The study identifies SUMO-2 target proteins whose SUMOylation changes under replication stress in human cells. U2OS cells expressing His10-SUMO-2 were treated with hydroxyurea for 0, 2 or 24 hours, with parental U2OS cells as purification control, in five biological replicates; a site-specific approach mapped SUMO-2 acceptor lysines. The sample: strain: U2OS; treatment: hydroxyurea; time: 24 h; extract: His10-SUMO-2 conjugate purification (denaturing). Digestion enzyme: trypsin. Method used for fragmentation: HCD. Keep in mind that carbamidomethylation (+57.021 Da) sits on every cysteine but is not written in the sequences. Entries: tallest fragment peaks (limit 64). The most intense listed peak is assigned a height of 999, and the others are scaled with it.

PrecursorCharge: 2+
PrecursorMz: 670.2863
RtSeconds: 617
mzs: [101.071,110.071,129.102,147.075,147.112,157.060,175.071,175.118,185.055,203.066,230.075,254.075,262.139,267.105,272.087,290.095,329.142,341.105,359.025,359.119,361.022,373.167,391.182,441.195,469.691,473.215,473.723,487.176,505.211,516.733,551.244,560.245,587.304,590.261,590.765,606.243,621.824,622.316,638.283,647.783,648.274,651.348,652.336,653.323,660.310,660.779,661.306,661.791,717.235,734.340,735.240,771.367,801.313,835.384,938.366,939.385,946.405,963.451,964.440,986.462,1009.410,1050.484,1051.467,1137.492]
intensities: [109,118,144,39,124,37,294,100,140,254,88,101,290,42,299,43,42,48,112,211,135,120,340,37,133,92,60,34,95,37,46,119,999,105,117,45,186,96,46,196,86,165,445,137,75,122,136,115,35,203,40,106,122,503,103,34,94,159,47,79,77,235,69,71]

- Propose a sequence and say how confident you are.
  1. DSSSQTM(ox)PVEDK [0.99]

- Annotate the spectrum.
  147.112 -> y1+, 262.139 -> y2+, 391.182 -> y3+, 587.304 -> y5+, 734.340 -> y6+, 835.384 -> y7+, 963.451 -> y8+, 1050.484 -> y9+, 1137.492 -> y10+, 203.066 -> b2+, 290.095 -> b3+, 606.243 -> b6+, 129.102 -> y1-H2O+, 373.167 -> y3-H2O+, 946.405 -> y8-NH3+, 473.215 -> y8-H2O++, 516.733 -> y9-H2O++, 560.245 -> y10-H2O++, 185.055 -> b2-H2O+, 272.087 -> b3-H2O+, 359.119 -> b4-H2O+, 487.176 -> b5-H2O+, 175.071 -> a2+, 638.283 -> precursor-CH4SO++, 441.195 -> int(PVED), 101.071 -> imm. Q

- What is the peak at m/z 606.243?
  The signal at m/z 606.243 is annotated b6+: the first 6 residues (DSSSQT), charge 1+.

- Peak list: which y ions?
  y1, y2, y3, y5, y6, y7, y8, y9 and y10.

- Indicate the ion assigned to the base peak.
  It is y5+ at m/z 587.304: the last 5 residues (PVEDK), charge 1+.

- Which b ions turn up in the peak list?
  b2, b3 and b6.